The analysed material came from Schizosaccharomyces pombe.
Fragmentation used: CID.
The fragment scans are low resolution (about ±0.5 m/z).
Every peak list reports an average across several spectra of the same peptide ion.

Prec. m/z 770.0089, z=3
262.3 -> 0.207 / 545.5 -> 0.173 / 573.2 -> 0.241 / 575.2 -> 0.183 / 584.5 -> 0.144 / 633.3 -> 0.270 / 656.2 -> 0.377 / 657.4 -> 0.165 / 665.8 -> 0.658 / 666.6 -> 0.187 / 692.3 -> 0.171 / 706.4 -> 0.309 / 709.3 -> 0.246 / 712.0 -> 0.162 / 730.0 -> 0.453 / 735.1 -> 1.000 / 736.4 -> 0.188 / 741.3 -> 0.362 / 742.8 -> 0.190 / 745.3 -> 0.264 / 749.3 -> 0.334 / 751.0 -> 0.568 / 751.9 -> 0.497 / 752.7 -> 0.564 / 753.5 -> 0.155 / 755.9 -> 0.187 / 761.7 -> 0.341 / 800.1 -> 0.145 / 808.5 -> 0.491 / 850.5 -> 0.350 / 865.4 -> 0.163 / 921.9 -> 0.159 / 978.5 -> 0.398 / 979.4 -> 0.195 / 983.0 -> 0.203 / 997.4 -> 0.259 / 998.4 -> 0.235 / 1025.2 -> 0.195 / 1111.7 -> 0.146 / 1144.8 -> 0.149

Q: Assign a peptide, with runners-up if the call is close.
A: TENQHVVGLWM[+15.9949]FDPNDM[+15.9949]SR
Reliability: 99%
Lower-ranked matches: nothing close

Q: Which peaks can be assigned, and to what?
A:
262.3  y_2
735.1  y_6
997.4  y_8
573.2  y_9²⁺
665.8  y_10²⁺
751.0  y_12²⁺
736.4  y_18³⁺
709.3  b_6
808.5  b_7
865.4  b_8
978.5  b_9
656.2  b_11²⁺
730.0  b_12²⁺
692.3  b_6-NH3
979.4  b_9 M+1

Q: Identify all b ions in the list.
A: b6, b7, b8, b9, b11 and b12.

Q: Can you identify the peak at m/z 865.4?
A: m/z 865.4 is labelled b_8, which refers to the first 8 residues (TENQHVVG), charge 1+.

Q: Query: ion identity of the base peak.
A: For m/z 735.1, the assignment is y_6: the last 6 residues (PNDMSR), charge 1+.